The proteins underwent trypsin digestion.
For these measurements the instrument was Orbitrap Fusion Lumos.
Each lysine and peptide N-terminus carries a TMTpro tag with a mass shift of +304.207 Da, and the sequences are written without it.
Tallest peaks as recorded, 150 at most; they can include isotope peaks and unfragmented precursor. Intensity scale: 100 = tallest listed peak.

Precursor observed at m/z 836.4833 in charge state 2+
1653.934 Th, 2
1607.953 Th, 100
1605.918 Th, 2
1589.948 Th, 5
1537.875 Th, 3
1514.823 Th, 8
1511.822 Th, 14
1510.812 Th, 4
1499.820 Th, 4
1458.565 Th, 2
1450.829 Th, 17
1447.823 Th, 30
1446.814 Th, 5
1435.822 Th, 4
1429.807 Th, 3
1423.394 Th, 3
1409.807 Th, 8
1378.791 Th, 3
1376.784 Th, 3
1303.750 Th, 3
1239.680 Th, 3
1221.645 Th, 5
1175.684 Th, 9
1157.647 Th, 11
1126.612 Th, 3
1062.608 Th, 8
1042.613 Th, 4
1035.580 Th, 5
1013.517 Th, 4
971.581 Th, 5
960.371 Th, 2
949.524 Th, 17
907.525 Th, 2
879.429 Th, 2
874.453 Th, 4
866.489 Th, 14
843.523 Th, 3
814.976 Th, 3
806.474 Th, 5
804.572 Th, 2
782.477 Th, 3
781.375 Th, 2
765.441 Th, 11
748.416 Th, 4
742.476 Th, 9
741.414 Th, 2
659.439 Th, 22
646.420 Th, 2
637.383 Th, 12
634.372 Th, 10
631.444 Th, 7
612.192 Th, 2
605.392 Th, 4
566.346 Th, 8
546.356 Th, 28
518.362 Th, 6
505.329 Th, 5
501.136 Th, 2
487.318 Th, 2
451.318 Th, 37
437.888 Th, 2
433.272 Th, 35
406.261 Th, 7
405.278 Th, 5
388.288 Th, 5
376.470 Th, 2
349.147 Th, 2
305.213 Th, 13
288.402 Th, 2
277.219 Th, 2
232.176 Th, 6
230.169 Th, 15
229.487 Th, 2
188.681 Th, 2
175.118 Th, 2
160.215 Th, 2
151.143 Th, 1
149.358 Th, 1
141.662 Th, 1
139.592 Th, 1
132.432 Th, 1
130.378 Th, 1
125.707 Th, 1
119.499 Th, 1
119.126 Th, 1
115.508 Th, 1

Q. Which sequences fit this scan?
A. QLLM[Oxidation]TQADK
Assignment confidence: very high

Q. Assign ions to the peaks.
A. cleaved tag (305.213); a1 (405.278); b1 (433.272); y1 (451.318); a2 (518.362); b2 (546.356); y2 (566.346); a3 (631.444); y3 (637.383); b3 (659.439); b4-64 (742.476); y4-17 (748.416); y4 (765.441); b4 (806.474); b5-64 (843.523); y5 (866.489); b5 (907.525); y6-64 (949.524); b6-64 (971.581); y6 (1013.517); b6 (1035.580); b7-64 (1042.613); y7-64 (1062.608); y7 (1126.612); b8-64 (1157.647); b8 (1221.645)

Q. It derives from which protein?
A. Myosin regulatory light chain 2, atrial isoform (Myl7, Q9QVP4), residues 129 to 137.

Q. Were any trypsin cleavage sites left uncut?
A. No, none.

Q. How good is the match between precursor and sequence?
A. We calculate m/z 836.4834, so the error is -0.1 ppm.